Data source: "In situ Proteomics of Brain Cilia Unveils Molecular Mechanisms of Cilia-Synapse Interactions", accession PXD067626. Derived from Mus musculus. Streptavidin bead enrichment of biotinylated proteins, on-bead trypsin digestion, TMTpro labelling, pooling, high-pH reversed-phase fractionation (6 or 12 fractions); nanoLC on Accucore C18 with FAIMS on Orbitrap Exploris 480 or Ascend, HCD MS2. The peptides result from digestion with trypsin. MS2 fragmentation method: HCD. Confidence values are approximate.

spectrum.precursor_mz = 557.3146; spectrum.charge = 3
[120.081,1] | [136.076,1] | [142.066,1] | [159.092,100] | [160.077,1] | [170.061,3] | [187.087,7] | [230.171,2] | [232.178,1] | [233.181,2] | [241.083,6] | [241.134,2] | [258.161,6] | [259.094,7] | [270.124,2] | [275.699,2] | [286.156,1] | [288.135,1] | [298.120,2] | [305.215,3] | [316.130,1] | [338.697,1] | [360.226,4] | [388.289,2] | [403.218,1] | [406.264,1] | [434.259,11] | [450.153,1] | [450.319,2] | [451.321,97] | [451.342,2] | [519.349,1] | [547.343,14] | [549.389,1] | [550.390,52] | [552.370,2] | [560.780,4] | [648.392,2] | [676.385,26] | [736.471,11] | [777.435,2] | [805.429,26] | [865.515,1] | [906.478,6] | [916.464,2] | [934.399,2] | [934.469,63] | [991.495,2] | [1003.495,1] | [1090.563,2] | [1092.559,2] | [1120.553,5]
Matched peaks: {"y1": 451.321, "y2": 550.390, "y2++": 275.699, "y3": 736.471, "y4": 865.515, "b1": 434.259, "b2": 547.343, "b3": 676.385, "b4": 805.429, "b5": 934.469, "b6": 1120.553, "y3-NH3++": 360.226, "b5-H2O": 916.464, "a1": 406.264, "a2": 519.349, "a3": 648.392, "a4": 777.435, "a5": 906.478, "a6": 1092.559, "internal EE-H2O": 241.083, "internal WV-CO": 258.161, "internal EE": 259.094, "internal WV": 286.156, "internal EW-CO": 288.135, "internal EW-H2O": 298.120, "internal EW": 316.130, "immonium W": 159.092, "intact tag": 305.215}
Peptide: [TMTpro]-ELEEEWVK[TMTpro]
Estimated confidence: 99%
Modifications: a TMTpro tag on the N-terminus and a TMTpro tag on K8
Chemical formula: C64[13C]14H122N12[15N]4O23
Calculated mass: 1668.9220 Da
Error: -0.0 ppm
Intensity explained: 91%
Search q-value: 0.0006
Source protein: Cytoskeleton-associated protein 5 (Ckap5, A2AGT5)
Residues: 213-220
Organism: Mus musculus
Order not fixed by the main ion series: none